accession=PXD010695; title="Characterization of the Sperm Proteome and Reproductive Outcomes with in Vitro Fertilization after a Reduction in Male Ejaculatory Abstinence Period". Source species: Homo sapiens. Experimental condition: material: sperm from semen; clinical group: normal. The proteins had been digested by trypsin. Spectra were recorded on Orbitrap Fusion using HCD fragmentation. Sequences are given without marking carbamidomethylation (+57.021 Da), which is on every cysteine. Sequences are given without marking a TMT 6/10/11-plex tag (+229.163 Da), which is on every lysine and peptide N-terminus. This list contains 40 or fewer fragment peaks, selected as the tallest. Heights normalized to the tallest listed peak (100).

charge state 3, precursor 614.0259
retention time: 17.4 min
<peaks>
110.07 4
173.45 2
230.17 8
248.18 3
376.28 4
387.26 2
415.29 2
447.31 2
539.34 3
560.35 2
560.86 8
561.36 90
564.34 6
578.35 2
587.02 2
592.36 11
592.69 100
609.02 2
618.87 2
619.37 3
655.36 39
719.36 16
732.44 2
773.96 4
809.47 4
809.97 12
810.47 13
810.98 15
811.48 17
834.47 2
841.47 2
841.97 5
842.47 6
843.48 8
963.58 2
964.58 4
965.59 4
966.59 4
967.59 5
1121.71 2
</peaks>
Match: M[+15.9949]QVDPQKYK
Match confidence: 99%
PTMs: oxidation on M1 | Molecular formula: C74[13C]12H141N16[15N]3O22S | Share of listed intensity explained: 63% | Cleavages seen: 5 of 8 | Protein's organism: Homo sapiens | Precursor neutral mass: 1839.056 Da | Residues whose order the peaks leave open: Q2-V3, P5-K7
Interpreted peaks:
<peaks>
110.07 4 ?
173.45 2 ?
230.17 8 cleaved tag
248.18 3 ?
376.28 4 y1
387.26 2 ?
415.29 2 ?
447.31 2 ?
539.34 3 y2
560.35 2 ?
560.86 8 ?
561.36 90 y5^2
564.34 6 ?
578.35 2 ?
587.02 2 ?
592.36 11 ?
592.69 100 parent-CH4SO^3
609.02 2 ?
618.87 2 y6^2
619.37 3 ?
655.36 39 b4-CH4SO
719.36 16 b4
732.44 2 y8^2
773.96 4 ?
809.47 4 ?
809.97 12 ?
810.47 13 ?
810.98 15 ?
811.48 17 ?
834.47 2 ?
841.47 2 ?
841.97 5 ?
842.47 6 ?
843.48 8 ?
963.58 2 ?
964.58 4 ?
965.59 4 ?
966.59 4 ?
967.59 5 ?
1121.71 2 y5
</peaks>